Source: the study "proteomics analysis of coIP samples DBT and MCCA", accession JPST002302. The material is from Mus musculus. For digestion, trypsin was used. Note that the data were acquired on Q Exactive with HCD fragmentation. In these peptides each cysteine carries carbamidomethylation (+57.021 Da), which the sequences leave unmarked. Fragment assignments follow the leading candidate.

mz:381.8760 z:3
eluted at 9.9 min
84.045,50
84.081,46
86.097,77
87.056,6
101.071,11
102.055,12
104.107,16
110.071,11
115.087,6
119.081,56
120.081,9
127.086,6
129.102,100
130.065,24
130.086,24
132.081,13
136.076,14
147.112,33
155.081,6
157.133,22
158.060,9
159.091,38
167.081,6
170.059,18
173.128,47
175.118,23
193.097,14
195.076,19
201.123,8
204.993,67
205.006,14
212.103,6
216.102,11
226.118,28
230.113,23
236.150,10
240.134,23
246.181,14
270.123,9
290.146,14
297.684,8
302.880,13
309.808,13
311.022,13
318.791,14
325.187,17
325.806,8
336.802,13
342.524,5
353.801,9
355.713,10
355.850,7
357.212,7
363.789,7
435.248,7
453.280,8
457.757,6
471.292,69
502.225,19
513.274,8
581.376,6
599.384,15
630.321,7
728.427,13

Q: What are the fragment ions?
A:
- y1-H2O, 129.102
- y4, 471.292
- imm E-H2O, 84.045
- imm K-NH3, 84.081
- imm W, 159.091
- y1, 147.112
- y1-NH3, 130.086
- b2, 230.113
- int PQV, 325.187
- y5, 599.384
- y2, 246.181
- y6, 728.427
- imm E, 102.055
- imm Q, 101.071
- y6-H2O++, 355.713
- y4++, 236.150
- y8-NH3++, 513.274
- y4-H2O, 453.280
- y3-NH3, 357.212
- y7++, 457.757
- b2-H2O, 212.103

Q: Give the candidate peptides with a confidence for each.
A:
1) TQWEKPQVK, probability 99%

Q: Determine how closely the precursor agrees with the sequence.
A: m/z calculated: 381.8767. Resulting error: -2.0 ppm.

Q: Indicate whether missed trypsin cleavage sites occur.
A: The peptide contains none.

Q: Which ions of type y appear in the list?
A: y1, y2, y4, y5, y6 and y7.

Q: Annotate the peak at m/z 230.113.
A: The signal at m/z 230.113 corresponds to b2, namely the first 2 residues (TQ), charge 1+.